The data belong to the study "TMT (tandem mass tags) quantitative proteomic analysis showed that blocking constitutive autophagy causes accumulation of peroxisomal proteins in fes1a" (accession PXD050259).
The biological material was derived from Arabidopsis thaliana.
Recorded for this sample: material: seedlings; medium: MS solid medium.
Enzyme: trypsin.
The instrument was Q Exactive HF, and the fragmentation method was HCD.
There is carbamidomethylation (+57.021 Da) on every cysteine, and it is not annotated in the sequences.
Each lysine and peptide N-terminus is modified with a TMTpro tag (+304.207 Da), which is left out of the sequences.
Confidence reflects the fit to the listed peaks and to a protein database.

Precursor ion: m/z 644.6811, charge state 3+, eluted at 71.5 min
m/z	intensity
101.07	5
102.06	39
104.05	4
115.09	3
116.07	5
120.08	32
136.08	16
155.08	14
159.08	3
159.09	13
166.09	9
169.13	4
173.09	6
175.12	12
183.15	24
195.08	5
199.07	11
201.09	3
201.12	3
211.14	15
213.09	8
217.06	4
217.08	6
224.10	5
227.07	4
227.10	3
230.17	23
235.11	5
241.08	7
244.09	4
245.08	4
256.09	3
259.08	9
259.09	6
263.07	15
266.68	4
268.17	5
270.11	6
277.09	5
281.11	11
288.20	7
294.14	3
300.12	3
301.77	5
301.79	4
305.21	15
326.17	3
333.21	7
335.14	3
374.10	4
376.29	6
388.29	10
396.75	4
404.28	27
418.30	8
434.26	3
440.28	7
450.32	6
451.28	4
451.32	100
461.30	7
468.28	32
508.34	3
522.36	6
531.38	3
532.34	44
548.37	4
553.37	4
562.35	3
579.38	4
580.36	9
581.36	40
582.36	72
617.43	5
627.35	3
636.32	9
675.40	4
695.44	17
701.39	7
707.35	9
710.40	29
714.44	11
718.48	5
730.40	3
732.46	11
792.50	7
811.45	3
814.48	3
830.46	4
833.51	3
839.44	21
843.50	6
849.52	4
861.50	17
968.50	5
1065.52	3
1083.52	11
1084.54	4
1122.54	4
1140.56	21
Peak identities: 451.32 = y1 +K, 582.36 = y2 +M, 695.44 = y3 +L, 792.50 = y4 +P, 396.75 = y4^2, 849.52 = y5 +G, 468.28 = b1 +Y, 581.36 = b2 +L, 710.40 = b3 +E, 839.44 = b4 +E, 1083.52 = b6 +ED, 440.28 = a1, 553.37 = a2, 811.45 = a4, 268.17 = GPL internal, 270.11 = DGP internal, 102.06 = immonium E, 104.05 = immonium M, 136.08 = immonium Y, 305.21 = intact tag
Peptide: YLEEEDGPLMK
Assignment confidence: 0.99
Molecular formula: C74[13C]14H140N14[15N]4O27S | Calculated monoisotopic mass: 1931.0207 Da | Error: +0.4 ppm | Source protein: Outer envelope pore protein 16-3, chloroplastic/mitochondrial (OEP163, O48528) | Residues: 8-18